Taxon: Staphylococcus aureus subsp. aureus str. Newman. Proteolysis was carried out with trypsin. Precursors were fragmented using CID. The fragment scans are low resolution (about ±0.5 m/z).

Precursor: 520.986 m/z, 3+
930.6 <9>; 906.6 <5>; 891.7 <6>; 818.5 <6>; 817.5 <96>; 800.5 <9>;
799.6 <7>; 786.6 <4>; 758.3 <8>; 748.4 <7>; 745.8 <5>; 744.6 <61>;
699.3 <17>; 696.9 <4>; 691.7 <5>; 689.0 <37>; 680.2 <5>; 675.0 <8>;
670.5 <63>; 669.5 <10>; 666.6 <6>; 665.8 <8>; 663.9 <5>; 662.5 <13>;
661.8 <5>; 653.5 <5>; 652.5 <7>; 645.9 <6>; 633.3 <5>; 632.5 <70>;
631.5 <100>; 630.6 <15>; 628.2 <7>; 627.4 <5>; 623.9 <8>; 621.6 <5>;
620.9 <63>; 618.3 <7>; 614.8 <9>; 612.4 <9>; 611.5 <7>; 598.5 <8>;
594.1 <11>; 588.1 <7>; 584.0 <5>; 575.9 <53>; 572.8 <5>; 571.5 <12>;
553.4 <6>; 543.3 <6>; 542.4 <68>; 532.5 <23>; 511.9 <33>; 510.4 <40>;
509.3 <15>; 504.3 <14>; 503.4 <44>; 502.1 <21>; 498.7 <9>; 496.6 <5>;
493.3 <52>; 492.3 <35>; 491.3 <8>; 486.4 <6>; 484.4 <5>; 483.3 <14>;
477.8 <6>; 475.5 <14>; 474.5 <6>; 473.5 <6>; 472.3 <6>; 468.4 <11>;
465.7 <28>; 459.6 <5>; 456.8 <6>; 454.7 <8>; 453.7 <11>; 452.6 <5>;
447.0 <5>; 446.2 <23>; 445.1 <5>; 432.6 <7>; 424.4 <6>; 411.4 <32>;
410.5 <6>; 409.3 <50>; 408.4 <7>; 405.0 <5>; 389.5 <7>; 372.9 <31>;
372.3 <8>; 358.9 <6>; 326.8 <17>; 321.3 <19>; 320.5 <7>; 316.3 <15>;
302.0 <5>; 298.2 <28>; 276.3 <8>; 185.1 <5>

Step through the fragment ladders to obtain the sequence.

Converting the precursor at m/z 520.986 (3+) to neutral mass gives 1559.936 Da.

y series from the C-terminal end, starting value H2O + H+ (19.018):
y? 185.1: +166.1 = unidentified residues
y? 298.2: +113.1 = L/I
y? 411.4: +113.2 = L/I
y? 542.4: +131.0 = M
y? 670.5: +128.1 = K/Q
y? 817.5: +147.0 = F
y? 930.6: +113.1 = L/I
The gap from the last y ion to the whole peptide (MH+) is 630.3, which corresponds to unidentified residues

b-ion series, N-terminus onward, starting at 1.007 (a proton):
b? 321.3: +320.3 = a gap consistent with C(+57.02) + C(+57.02)
b? 532.5: +211.2 = a gap that could be N + P
b? 631.5: +99.0 = V
b? 744.6: +113.1 = L/I
b? 891.7: +147.1 = F

Combined: [gap 320.3][gap 211.2]VLF(K/Q)MLL[gap 166.1]. These steps give only the mass of each gap. Any L could be I.

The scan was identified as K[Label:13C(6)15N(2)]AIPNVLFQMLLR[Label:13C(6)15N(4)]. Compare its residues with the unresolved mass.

320.3 = K[Label:13C(6)15N(2)]AI (calculated 320.230)
211.2 = PN (calculated 211.096)
166.1 = R[Label:13C(6)15N(4)] (calculated 166.109)
Peptide mass: 1559.934 Da (calculated).

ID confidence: secure, 99%
Annotation:
185.1 y1
298.2 y2
316.3 b6(2+)
321.3 b3
372.9 b7(2+)
409.3 y6(2+)
411.4 y3
446.2 b8(2+)
465.7 y7(2+)
510.4 b9(2+)
532.5 b5
542.4 y4
543.3 y4 iso1
575.9 b10(2+)
620.9 y10(2+)
631.5 b6
652.5 y5-H2O
670.5 y5
689.0 b12(2+)
744.6 b7
745.8 b7 iso1
800.5 y6-NH3
817.5 y6
818.5 y6 iso1
891.7 b8
930.6 y7